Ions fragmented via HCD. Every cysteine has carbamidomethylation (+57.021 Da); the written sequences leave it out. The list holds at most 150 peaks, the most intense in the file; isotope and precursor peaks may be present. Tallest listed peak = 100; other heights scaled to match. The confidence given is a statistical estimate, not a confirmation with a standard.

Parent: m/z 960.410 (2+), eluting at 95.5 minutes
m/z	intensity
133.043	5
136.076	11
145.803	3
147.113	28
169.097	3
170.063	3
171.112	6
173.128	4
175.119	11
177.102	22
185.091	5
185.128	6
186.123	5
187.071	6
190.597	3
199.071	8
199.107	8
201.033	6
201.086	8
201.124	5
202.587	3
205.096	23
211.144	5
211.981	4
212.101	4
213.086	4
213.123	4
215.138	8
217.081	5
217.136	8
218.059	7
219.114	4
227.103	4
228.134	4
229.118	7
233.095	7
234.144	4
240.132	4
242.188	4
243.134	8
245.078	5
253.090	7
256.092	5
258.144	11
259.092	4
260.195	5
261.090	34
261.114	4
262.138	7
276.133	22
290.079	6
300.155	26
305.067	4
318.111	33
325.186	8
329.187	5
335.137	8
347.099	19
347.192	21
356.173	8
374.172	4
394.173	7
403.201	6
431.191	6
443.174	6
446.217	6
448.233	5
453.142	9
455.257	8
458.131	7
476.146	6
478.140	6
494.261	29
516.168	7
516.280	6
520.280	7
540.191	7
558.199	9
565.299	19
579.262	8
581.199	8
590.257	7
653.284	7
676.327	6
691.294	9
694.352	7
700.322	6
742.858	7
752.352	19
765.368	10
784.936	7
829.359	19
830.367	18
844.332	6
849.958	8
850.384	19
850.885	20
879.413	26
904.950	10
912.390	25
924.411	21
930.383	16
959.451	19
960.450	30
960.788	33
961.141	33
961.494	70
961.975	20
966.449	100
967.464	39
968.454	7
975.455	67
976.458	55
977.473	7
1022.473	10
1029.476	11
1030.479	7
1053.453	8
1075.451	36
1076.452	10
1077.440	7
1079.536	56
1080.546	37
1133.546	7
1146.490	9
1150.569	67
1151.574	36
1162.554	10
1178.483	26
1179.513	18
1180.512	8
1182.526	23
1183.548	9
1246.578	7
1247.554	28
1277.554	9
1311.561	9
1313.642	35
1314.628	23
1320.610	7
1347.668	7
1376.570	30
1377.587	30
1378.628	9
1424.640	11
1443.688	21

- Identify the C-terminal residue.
  Lysine, i.e. K.

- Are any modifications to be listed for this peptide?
  No, there is none to report.

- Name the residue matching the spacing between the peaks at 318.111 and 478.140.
  Spacing 160.029 -> cysteine (C) with carbamidomethylation, residue mass 160.031.

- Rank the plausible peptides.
  * MEGCEYAISNAEAFAEK (99%)

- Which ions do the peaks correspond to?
  - y1 +K, 147.113
- y3 +AE, 347.192
- y4 +F, 494.261
- y5 +A, 565.299
- y6 +E, 694.352
- y7 +A, 765.368
- y8 +N, 879.413
- y9 +S, 966.449
- y10 +I, 1079.536
- y11 +A, 1150.569
- y12 +Y, 1313.642
- b2 +ME, 261.090
- b3 +G, 318.111
- b4 +C, 478.140
- y2-H2O, 258.144
- y3-H2O, 329.187
- y6-H2O, 676.327
- y11-NH3, 1133.546
- a2, 233.095
- internal-EGC, 347.099
- internal-CEY, 453.142
- internal-EGCE, 476.146
- imm C(cam), 133.043
- imm Y, 136.076
- y10 isotope, 1080.546
- y11 isotope, 1151.574

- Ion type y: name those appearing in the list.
  y1, y3, y4, y5, y6, y7, y8, y9, y10, y11 and y12.

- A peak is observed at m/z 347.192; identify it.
  m/z 347.192 is identified as y3, representing the last 3 residues (AEK), charge 1+.